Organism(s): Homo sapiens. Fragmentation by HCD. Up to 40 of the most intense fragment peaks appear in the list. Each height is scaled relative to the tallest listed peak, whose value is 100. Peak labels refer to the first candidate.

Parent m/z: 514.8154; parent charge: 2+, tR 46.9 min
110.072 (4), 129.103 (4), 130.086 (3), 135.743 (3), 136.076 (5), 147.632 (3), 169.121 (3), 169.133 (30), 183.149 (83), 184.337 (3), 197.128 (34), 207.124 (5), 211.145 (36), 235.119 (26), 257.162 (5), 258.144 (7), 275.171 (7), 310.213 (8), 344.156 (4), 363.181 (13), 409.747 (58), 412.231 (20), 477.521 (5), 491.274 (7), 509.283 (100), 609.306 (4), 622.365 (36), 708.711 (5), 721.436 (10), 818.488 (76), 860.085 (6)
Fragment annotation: y4 509.28, a2 183.15, y7 818.49, y7^2 409.75, b2 211.15, y5 622.37, int PV 197.13, int PV-CO 169.13, int PH 235.12, y3 412.23, y6 721.44, int LPV 310.21, y2 275.17, y2-NH3 258.14, y4-H2O 491.27, y2-H2O 257.16, int PH-CO 207.12, immonium H 110.07, y1-H2O 129.10, y1-NH3 130.09
Peptide call: PLPVIPHQK 0.99
Elemental formula: C49H81N13O11; Calculated mass: 1027.6179 Da; Precursor mass error: -1.6 ppm; Matched intensity: 91%; Bonds covered: 6 of 8; From protein: LIM domain-binding protein 3 (LDB3, O75112); Measured neutral mass: 1027.616 Da